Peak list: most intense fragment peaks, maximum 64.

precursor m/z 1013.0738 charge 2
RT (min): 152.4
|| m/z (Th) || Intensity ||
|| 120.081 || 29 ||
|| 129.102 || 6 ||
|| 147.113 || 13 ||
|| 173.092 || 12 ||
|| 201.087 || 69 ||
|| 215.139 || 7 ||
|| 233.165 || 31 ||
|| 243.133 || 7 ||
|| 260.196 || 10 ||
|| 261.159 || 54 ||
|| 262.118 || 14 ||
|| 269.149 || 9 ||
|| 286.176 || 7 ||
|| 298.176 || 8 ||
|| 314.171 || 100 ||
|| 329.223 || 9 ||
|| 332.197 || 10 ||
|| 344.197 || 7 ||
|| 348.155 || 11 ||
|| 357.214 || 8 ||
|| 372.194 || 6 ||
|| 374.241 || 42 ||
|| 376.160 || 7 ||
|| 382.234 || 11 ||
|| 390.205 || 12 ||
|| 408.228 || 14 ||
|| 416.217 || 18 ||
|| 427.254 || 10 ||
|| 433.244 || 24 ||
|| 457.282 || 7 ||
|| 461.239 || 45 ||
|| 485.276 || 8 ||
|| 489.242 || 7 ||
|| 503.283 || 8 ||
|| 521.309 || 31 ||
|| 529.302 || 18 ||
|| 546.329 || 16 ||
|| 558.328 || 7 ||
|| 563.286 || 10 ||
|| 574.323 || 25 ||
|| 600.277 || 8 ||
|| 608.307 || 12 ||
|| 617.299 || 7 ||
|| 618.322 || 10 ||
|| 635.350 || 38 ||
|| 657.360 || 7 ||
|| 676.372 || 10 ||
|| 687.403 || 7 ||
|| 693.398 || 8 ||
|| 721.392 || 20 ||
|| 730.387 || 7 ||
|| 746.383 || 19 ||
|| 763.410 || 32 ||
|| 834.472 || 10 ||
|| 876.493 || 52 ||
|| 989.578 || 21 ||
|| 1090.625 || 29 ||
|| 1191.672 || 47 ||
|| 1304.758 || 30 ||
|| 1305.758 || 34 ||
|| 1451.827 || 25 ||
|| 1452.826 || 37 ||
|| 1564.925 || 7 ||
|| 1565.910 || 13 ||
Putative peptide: AELFLFLTTILQNFNLK
Conf.: 99%
Lower-ranked matches: none close
Mods: none
Precursor error: -0.8 ppm
Explained intensity: 82%
Backbone bonds with an ion: 15 of 16
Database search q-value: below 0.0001
From protein: unspecific monooxygenase (Cyp2c65, Q148B1)
Taxon: Mus musculus
Precursor neutral mass: 2024.133 Da
Identified fragments: 120.081 = imm. F | 129.102 = y1-H2O | 147.113 = y1 | 173.092 = a2 | 201.087 = b2 | 215.139 = internal-LT | 233.165 = internal-LF-CO | 243.133 = internal-EL | 260.196 = y2 | 261.159 = internal-LF | 262.118 = internal-NF | 286.176 = a3 | 314.171 = b3 | 357.214 = y3-NH3 | 372.194 = internal-ELF-H2O | 374.241 = y3 | 376.160 = internal-NFN | 390.205 = internal-ELF | 408.228 = internal-FLF | 433.244 = a4 | 461.239 = b4 | 489.242 = internal-NFNL | 503.283 = internal-ELFL | 521.309 = y4 | 546.329 = a5 | 574.323 = b5 | 618.322 = y5-NH3 | 635.350 = y5 | 693.398 = a6 | 721.392 = b6 | 746.383 = y6-NH3 | 763.410 = y6 | 834.472 = b7 | 876.493 = y7 | 989.578 = y8 | 1090.625 = y9 | 1191.672 = y10 | 1304.758 = y11 | 1305.758 = y11+i | 1451.827 = y12 | 1452.826 = y12+i

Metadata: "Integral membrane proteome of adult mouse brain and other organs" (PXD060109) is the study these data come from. Sample species: Mus musculus. Sample conditions: genotype: wild type; material: intestine; extract: integral membrane fraction (carbonate-extracted); time: adult. Peptides were generated by digestion with trypsin.